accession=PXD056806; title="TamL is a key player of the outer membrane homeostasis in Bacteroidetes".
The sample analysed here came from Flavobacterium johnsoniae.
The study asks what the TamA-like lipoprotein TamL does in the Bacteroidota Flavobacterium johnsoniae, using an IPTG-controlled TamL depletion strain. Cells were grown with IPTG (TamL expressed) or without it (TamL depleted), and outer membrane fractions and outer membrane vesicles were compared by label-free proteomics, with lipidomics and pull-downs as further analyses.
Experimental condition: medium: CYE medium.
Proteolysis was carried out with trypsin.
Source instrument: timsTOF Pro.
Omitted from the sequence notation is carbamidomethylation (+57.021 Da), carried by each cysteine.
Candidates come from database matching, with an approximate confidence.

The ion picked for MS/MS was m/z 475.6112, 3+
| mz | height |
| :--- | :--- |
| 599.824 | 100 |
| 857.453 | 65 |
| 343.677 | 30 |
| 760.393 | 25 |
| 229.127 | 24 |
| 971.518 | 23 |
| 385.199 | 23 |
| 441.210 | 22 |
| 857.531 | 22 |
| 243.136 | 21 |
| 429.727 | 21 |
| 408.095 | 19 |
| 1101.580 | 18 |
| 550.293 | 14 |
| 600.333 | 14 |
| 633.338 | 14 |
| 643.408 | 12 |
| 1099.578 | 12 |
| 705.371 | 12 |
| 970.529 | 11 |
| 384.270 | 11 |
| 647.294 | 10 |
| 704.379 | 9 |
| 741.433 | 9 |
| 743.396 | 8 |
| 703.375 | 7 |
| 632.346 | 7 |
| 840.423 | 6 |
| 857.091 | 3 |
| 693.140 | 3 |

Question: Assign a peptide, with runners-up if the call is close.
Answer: ILVELPGAKDVDR, probability 99%

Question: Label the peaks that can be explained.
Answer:
- 243.14: internal EL
- 343.68: y6-NH3²⁺
- 550.29: y10²⁺
- 599.82: y11²⁺
- 632.35: y5
- 703.38: y6
- 760.39: y7
- 840.42: y8-NH3
- 857.45: y8
- 970.53: y9
- 1099.58: y10

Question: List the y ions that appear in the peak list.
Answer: y5, y6, y7, y8, y9, y10 and y11.